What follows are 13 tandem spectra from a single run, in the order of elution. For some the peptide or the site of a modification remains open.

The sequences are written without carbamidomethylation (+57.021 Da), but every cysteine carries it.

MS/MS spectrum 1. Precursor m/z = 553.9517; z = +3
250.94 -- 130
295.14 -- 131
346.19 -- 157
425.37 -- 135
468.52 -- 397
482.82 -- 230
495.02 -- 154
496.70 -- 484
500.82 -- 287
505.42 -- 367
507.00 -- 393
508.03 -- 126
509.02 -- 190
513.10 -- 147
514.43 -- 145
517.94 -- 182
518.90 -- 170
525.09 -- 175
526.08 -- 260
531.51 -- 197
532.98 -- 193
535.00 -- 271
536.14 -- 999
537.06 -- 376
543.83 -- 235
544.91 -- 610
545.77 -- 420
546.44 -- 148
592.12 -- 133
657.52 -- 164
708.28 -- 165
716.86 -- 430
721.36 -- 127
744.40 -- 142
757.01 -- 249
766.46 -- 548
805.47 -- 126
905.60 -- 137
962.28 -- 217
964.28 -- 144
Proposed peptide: KVLGNPSNEEMN[Deamidated]AKK (fairly confident)
Mods: deamidation on N12 | Formula: C69H118N20O25S | Precursor mass error: +2.1 ppm | Explained intensity: 22% | Observed mass: 1658.833 Da
Fragment annotation: {"346.19": "y3", "482.82": "y8++", "505.42": "b14+++", "535.00": "b10++", "716.86": "y13++", "721.36": "y6", "766.46": "y14++", "964.28": "y8"}

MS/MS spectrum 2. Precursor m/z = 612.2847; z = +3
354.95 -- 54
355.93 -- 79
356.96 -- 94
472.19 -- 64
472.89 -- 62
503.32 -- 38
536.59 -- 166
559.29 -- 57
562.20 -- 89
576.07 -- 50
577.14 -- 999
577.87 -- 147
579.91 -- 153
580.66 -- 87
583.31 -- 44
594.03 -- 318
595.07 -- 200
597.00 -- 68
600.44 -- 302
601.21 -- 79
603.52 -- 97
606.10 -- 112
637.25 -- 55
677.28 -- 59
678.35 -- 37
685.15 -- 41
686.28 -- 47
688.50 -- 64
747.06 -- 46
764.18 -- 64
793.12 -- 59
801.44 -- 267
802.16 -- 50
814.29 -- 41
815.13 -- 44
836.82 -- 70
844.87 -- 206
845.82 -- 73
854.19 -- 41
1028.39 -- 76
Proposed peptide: RQAEEAEEQSN[Deamidated]TNLSK (fairly confident); alternatively RQAEEAEEQSNTN[Deamidated]LSK (doubtful)
Mods: deamidation on N11 | Formula: C72H119N23O33 | Precursor mass error: -1.0 ppm | Explained intensity: 30% | Observed mass: 1833.832 Da
Fragment annotation for the leading candidate: {"355.93": "b3", "472.19": "b8++", "536.59": "b9++", "562.20": "y5", "579.91": "b10++", "606.10": "precursor-H2O+++", "637.25": "b11++", "677.28": "y6", "685.15": "b6", "764.18": "y7", "801.44": "b14++", "814.29": "b7", "844.87": "b15++"}

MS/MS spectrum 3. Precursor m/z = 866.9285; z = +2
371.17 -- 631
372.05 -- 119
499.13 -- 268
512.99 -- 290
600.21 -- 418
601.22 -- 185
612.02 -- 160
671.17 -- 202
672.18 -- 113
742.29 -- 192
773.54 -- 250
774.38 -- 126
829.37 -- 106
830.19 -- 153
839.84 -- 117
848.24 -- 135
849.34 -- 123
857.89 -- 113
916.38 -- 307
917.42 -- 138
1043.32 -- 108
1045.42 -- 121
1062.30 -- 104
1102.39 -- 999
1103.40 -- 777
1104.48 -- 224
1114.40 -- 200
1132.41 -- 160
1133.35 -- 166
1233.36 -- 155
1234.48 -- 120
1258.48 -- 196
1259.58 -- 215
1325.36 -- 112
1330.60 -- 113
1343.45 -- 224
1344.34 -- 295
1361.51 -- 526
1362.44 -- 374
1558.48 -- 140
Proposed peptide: SVSEAGVGESSAATQPVR isolated at M+1 (fairly confident)
Mods: none | Formula: C70H118N22O29 | Explained intensity: 75% | Observed mass: 1731.842 Da (M+1 peak)
Fragment annotation: {"371.17": "y3", "372.05": "y3 13C", "499.13": "y4", "512.99": "b6-H2O", "600.21": "y5", "612.02": "b7-H2O", "671.17": "y6", "672.18": "y6 13C", "742.29": "y7", "773.54": "y16++", "829.37": "y8", "916.38": "y9", "917.42": "y9 13C", "1043.32": "b12-H2O", "1045.42": "y10", "1102.39": "y11", "1103.40": "y11 13C", "1114.40": "b13-H2O", "1132.41": "b13", "1233.36": "b14", "1234.48": "b14 13C", "1258.48": "y13", "1343.45": "b15-H2O", "1361.51": "b15", "1362.44": "b15 13C"}

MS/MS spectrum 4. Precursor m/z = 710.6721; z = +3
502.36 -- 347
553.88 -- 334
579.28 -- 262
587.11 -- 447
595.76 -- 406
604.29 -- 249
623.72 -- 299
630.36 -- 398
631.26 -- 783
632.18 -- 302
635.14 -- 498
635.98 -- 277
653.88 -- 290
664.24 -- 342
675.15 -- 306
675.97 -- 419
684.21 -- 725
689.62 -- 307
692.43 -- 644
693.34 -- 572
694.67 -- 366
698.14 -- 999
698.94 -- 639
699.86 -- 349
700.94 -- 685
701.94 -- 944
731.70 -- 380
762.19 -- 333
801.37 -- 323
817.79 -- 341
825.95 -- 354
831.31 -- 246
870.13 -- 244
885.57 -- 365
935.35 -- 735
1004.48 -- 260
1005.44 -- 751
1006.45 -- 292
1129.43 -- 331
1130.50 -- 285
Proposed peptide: EMFAQDHPEVNSLEEVVR isolated at M+1 (fairly confident)
Mods: none | Formula: C91H141N25O32S | Explained intensity: 25% | Observed mass: 2128.994 Da (M+1 peak)
Fragment annotation: {"502.36": "y4", "579.28": "a5", "587.11": "y10++", "623.72": "y16+++", "631.26": "y5", "632.18": "y5 13C", "762.19": "y13++", "825.95": "y14++", "831.31": "y7", "870.13": "b15-H2O++", "935.35": "y16++"}

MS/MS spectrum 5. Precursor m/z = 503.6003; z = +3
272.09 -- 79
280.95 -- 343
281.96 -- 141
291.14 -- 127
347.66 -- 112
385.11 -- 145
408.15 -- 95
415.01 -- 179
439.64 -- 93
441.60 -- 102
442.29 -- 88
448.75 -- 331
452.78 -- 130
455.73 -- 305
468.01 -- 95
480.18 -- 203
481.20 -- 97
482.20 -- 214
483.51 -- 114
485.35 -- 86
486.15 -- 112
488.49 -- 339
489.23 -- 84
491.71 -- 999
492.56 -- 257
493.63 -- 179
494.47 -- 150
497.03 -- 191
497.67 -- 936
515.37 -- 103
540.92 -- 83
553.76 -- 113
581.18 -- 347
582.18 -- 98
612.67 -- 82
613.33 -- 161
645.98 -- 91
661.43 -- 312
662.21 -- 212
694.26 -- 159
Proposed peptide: LSVEALN[Deamidated]SLTGEFK (leaning)
Observed mass: 1507.779 Da
Fragment annotation: {"272.09": "a3", "408.15": "b8++", "448.75": "y8++", "455.73": "b9-H2O++", "480.18": "y4", "482.20": "b5-H2O", "497.67": "precursor-H2O+++", "515.37": "b10++", "540.92": "y10++", "581.18": "y5", "582.18": "y5 13C", "613.33": "b6", "694.26": "y6"}

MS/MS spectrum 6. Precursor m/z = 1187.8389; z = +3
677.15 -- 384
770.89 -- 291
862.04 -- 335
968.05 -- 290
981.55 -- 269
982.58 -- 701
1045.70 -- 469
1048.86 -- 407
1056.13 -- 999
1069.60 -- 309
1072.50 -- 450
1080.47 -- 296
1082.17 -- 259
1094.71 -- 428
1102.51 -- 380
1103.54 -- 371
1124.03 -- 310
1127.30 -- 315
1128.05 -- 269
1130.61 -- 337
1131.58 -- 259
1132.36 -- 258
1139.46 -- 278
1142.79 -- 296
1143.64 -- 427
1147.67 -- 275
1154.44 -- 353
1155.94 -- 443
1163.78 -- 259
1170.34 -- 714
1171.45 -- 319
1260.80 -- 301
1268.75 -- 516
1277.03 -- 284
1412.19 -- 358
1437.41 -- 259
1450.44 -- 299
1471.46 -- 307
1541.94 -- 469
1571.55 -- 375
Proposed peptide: YEGTWSNGLQDGYGVETYGDGGTYQ[Deamidated]GQWAGGMR (tentative); alternatively YEGTWSNGLQDGYGVETYGDGGTYQGQ[Deamidated]WAGGMR (doubtful)
Observed mass: 3560.495 Da
Fragment annotation for the leading candidate: {"677.15": "y6", "862.04": "y8", "968.05": "y18++", "1045.70": "y20++", "1127.30": "y21++", "1154.44": "y10", "1155.94": "y22++", "1277.03": "b24-H2O++", "1471.46": "b13", "1571.55": "b29++"}

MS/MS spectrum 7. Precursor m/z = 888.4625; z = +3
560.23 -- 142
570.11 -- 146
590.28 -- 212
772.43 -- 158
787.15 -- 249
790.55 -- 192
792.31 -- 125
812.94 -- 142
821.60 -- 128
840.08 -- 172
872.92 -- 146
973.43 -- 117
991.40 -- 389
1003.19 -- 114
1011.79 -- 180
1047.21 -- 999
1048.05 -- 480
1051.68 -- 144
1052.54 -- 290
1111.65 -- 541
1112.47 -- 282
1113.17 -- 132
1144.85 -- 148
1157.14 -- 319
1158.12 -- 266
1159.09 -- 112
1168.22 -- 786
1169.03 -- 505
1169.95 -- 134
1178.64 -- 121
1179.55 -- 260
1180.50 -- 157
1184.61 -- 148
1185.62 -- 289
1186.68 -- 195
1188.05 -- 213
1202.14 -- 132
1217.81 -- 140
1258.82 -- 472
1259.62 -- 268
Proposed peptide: DLVIEPDVRPAFSSYSVQVGQDLK isolated at M+1 (fairly confident)
Mods: none | Formula: C119H188N30O39 | Explained intensity: 37% | Observed mass: 2662.366 Da (M+1 peak)
Fragment annotation: {"560.23": "y5", "973.43": "y9", "1047.21": "y19++", "1052.54": "b19++", "1111.65": "y20++", "1144.85": "b21++", "1168.22": "y21++", "1202.14": "b22++", "1217.81": "y22++", "1258.82": "b23++"}

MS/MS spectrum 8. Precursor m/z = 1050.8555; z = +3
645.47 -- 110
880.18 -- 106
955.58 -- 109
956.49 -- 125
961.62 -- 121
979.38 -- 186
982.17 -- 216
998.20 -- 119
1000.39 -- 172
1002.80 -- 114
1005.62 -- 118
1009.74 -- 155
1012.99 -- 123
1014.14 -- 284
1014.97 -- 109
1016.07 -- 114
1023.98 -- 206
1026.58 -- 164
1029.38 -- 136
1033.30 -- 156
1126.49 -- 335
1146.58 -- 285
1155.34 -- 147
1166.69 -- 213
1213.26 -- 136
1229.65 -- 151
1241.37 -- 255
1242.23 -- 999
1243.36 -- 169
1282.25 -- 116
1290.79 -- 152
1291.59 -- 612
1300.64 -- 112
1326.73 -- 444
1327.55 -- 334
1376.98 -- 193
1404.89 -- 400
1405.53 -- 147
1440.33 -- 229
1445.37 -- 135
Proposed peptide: AAQAGVAVGDWVLNIDGEN[Deamidated]AGSLTHIEAQNK isolated at M+1 (leaning); alternatively AAQAGVAVGDWVLNIDGENAGSLTHIEAQ[Deamidated]NK isolated at M+1 (doubtful)
Observed mass: 3149.545 Da (M+1 peak)
Fragment annotation for the leading candidate: {"956.49": "y18++", "1005.62": "b21++", "1012.99": "y19++", "1026.58": "b11", "1213.26": "y22++", "1282.25": "y24-H2O++", "1291.59": "y24++", "1326.73": "y25++", "1404.89": "y27++", "1440.33": "y28++", "1445.37": "b29++"}

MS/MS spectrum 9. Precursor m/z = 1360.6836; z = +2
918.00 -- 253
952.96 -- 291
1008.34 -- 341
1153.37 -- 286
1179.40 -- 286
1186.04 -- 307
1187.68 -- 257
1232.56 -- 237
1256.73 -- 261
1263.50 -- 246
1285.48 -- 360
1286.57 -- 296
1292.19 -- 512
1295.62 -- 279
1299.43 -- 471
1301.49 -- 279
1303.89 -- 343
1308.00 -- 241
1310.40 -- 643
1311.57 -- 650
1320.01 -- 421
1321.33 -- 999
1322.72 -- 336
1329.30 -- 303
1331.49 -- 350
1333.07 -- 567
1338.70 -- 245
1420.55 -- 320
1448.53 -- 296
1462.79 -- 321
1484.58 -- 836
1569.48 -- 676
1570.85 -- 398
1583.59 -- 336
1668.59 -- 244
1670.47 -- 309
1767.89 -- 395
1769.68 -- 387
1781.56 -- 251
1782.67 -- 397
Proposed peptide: no peptide assigned
Observed mass: 2719.353 Da

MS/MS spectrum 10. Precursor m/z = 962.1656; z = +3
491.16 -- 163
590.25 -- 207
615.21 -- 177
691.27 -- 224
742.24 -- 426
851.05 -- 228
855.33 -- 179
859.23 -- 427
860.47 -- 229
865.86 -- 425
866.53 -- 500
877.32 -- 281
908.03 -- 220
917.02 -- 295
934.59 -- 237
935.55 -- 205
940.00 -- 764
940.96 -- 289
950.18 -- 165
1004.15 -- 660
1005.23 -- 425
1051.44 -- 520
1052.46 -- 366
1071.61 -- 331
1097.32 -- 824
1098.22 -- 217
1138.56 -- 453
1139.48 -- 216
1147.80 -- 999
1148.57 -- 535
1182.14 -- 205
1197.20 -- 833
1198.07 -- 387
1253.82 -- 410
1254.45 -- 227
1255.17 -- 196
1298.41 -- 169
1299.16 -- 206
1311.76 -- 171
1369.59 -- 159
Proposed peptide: DYVIVTWKPPNTTTESPVIGYFIDK isolated at M+1 (fairly confident)
Mods: none | Formula: C136H203N29O40 | Explained intensity: 63% | Observed mass: 2883.475 Da (M+1 peak)
Fragment annotation: {"491.16": "b4", "590.25": "b5", "691.27": "b6", "742.24": "y6", "855.33": "y7", "877.32": "b7", "908.03": "b16-H2O++", "917.02": "b16++", "940.00": "y17++", "1004.15": "y18++", "1051.44": "y9", "1052.46": "y9 13C", "1071.61": "b19++", "1097.32": "y19++", "1138.56": "y10", "1139.48": "y10 13C", "1147.80": "y20++", "1197.20": "y21++", "1253.82": "y22++", "1255.17": "b22++", "1311.76": "b23++", "1369.59": "b24++"}

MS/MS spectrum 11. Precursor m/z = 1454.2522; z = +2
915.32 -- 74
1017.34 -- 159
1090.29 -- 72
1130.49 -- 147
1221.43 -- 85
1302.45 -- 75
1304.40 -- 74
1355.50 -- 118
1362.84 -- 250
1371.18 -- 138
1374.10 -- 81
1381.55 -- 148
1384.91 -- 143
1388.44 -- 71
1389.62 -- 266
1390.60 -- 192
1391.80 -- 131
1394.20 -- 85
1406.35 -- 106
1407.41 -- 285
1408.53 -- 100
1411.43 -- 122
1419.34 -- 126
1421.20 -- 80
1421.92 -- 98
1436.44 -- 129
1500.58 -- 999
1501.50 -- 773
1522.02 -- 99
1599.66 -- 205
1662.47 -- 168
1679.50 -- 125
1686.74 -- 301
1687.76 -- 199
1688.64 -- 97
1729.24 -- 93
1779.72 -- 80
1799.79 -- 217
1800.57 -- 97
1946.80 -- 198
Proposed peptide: GLYGINEDVFLSVPCILGQN[Deamidated]GISDVVK (leaning); alternatively GLYGINEDVFLSVPCILGQ[Deamidated]NGISDVVK (doubtful)
Observed mass: 2906.490 Da
Fragment annotation for the leading candidate: {"1017.34": "y10", "1090.29": "b10-H2O", "1130.49": "y11", "1221.43": "b11", "1389.62": "b13-H2O", "1390.60": "b13-H2O 13C", "1407.41": "b13", "1408.53": "b13 13C", "1500.58": "y14", "1501.50": "y14 13C", "1599.66": "y15", "1686.74": "y16", "1687.76": "y16 13C", "1799.79": "y17", "1946.80": "y18"}

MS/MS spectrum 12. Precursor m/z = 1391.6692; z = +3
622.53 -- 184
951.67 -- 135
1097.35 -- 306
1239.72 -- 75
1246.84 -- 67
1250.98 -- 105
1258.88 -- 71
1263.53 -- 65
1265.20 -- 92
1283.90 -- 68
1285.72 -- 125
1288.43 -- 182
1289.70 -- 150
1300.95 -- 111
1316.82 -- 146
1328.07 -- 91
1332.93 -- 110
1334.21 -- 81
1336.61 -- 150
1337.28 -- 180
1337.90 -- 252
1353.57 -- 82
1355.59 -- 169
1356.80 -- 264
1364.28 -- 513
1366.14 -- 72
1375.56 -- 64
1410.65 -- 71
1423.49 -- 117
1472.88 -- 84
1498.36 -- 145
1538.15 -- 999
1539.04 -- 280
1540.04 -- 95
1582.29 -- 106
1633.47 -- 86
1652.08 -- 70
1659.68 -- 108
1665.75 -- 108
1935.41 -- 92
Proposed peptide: SDLFQDDLYPDTPGPEPALEADEWLSGQDAEPVLISLK isolated at M+2 (tentative)
Observed mass: 4171.986 Da (M+2 peak)
Fragment annotation: {"951.67": "y9-H2O", "1097.35": "b9", "1246.84": "y23-H2O++", "1258.88": "b23++", "1332.93": "y25++", "1356.80": "y13", "1410.65": "b12", "1538.15": "y29++"}

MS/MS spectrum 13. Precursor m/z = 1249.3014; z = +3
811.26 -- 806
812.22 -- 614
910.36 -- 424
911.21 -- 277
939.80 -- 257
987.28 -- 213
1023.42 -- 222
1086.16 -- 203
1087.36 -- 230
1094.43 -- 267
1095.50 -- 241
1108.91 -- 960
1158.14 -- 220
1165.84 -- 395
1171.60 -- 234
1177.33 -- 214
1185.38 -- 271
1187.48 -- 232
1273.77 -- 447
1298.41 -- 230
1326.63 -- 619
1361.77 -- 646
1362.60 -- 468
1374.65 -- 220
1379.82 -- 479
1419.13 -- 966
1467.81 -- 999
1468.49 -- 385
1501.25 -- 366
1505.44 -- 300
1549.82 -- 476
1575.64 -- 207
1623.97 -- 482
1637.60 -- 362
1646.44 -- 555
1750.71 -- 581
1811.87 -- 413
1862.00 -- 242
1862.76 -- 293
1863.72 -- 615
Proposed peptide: VELLPALTDN[Deamidated]YMYLIIDEDTQEAAIVDPVQPQK (tentative); alternatively VELLPALTDNYMYLIIDEDTQEAAIVDPVQPQK isolated at M+1 (doubtful); alternatively VELLPALTDNYMYLIIDEDTQ[Deamidated]EAAIVDPVQPQK (doubtful)
Observed mass: 3744.882 Da
Fragment annotation for the leading candidate: {"811.26": "y7", "910.36": "y8", "911.21": "y8 13C", "1023.42": "y9", "1094.43": "y10", "1326.63": "b23++", "1361.77": "b24++ or b12", "1419.13": "b25++", "1468.49": "b26++", "1505.44": "y26++", "1623.97": "b29++", "1637.60": "b14", "1646.44": "y29++", "1750.71": "b15", "1863.72": "b16"}

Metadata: The proteins were cleaved with trypsin. Fragmentation was done with CID. Fragments were measured at unit resolution, so match them within 0.5 m/z.